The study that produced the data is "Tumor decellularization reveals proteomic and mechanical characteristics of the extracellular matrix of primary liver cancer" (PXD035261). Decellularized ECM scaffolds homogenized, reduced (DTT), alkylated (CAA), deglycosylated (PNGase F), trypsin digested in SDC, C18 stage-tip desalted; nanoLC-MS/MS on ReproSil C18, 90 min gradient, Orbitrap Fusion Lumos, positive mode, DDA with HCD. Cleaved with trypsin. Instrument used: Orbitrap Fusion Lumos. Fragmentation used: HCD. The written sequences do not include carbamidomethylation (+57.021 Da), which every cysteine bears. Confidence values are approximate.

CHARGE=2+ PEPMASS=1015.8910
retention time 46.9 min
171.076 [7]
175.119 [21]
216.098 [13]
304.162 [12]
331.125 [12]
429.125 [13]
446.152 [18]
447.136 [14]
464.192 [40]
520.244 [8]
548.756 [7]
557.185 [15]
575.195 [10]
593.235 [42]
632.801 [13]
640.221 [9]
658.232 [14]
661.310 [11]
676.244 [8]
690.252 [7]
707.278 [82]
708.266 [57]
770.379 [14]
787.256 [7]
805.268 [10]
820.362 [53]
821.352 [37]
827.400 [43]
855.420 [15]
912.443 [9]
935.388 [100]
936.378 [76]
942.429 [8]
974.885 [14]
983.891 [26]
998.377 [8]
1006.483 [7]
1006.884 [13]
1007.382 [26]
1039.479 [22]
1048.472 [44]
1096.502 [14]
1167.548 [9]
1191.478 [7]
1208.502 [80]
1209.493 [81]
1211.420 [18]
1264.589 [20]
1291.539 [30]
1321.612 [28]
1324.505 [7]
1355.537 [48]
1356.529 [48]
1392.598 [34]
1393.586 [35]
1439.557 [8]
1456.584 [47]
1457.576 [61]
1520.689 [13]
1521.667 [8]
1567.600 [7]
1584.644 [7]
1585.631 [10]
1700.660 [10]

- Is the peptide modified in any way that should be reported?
  Yes. Mods: deamidation on Q5 and oxidation on M7.

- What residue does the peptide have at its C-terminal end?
  R = arginine.

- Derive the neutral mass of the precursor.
  With 1.00728 as the proton mass, (m/z − 1.00728) × 2 = 2029.767 Da.

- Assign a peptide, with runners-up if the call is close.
  TNDDQ(+0.98)TM(+15.99)CLDINECER
Chance of being right: 85%
Close rivals: other (15%)

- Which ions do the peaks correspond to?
  175.119,y1
304.162,y2
464.192,y3
593.235,y4
707.278,y5
820.362,y6
935.388,y7
1048.472,y8
1208.502,y9
1355.537,y10
1456.584,y11
1585.631,y12
1700.660,y13
216.098,b2
331.125,b3
446.152,b4
575.195,b5
676.244,b6
1211.420,b10
1324.505,b11
1567.600,b13
690.252,y5-NH3
1191.478,y9-NH3
1291.539,y10-CH4SO
1439.557,y11-NH3
429.125,b4-NH3
557.185,b5-H2O
658.232,b6-H2O
805.268,b7-H2O
983.891,precursor-CH4SO²⁺
1006.884,precursor-H2O²⁺
1007.382,precursor-NH3²⁺
1356.529,y10+i
1457.576,y11+i

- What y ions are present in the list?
  y1, y2, y3, y4, y5, y6, y7, y8, y9, y10, y11, y12 and y13.